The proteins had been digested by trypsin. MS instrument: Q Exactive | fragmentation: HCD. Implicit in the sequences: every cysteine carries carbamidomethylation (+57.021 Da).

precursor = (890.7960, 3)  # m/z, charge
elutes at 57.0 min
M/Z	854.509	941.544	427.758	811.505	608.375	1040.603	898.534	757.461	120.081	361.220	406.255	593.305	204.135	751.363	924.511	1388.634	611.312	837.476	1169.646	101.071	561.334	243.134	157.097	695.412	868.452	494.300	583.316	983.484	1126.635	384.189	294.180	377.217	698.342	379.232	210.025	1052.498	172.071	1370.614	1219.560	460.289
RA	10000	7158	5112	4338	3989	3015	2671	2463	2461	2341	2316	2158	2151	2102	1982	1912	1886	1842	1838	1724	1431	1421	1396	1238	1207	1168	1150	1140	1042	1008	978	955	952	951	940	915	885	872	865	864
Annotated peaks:
y2	204.135
y3	361.220
y4	460.289
y5	561.334
y7	757.461
y7(2+)	379.232
y8	854.509
y8(2+)	427.758
y9	941.544
y10	1040.603
y11	1169.646
b4	384.189
b7	611.312
b8	698.342
b10	868.452
b11	983.484
b15	1388.634
y8-17	837.476
y9-17	924.511
b7-18	593.305
b12-18	1052.498
b15-18	1370.614
a7	583.316
int GN	172.071
int LE	243.134
int PPV	294.180
int PPVTV	494.300
immonium Q	101.071
immonium F	120.081
Best candidate: GPQTGGISGLDSFGNLEVSPPVTVR[+0.9840]GK (90%)
Modifications: citrullination on R25; Elemental formula: C116H188N32O40; Cleavages seen: 15 of 26; Organism: Homo sapiens; Residues the ladder does not order: G1-T4, G5-I7, G9-L10, S12-N15, P21-V22, G26-K27